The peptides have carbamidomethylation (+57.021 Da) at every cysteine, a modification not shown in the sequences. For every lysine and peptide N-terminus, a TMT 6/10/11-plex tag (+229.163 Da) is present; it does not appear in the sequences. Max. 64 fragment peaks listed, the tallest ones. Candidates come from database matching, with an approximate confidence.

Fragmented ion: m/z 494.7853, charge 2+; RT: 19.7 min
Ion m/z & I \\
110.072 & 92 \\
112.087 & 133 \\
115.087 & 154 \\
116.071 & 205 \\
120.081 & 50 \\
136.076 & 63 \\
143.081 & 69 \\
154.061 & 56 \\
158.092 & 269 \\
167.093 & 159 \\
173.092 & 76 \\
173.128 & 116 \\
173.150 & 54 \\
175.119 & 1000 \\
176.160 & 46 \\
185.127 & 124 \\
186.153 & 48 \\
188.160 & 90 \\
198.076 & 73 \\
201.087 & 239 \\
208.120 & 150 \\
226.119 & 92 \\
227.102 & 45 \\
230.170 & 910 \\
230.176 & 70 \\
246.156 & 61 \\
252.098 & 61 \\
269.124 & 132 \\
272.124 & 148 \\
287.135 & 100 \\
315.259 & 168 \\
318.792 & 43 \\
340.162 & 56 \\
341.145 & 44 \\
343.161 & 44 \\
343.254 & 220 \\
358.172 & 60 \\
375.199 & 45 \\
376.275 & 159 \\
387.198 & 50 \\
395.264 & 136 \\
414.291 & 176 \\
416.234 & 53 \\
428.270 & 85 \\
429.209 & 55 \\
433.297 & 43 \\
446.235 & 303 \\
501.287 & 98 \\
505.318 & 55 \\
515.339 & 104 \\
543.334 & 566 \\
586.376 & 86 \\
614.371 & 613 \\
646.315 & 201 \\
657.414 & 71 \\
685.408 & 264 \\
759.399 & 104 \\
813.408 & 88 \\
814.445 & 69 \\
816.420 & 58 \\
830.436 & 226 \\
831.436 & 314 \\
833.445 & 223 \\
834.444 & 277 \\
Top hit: LAEAAER
Match confidence: 98%
Alternative assignments: none in contention
PTMs: only the fixed ones
Elemental formula: C39[13C]4H74N11[15N]O14
Mass error: +0.9 ppm
Cleavages seen: 6 of 6
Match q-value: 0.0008
Measured neutral mass: 987.556 Da
Identified fragments:
112.087 imm R-17
115.087 internal AA-28
143.081 internal AA
158.092 y1-17
173.092 internal AE-28
175.119 y1
201.087 internal AE
230.170 whole tag
272.124 internal AEA
287.135 y2-17
315.259 a1
343.161 internal AEAA
343.254 b1
358.172 y3-17
375.199 y3
414.291 b2
429.209 y4-17
446.235 y4
515.339 a3
543.334 b3
586.376 a4
614.371 b4
646.315 y6
657.414 a5
685.408 b5
814.445 b6

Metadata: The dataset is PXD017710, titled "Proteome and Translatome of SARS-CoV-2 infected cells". The sample comes from Homo sapiens. Proteolysis: trypsin. Instrument: Q Exactive HF (fragmentation by HCD).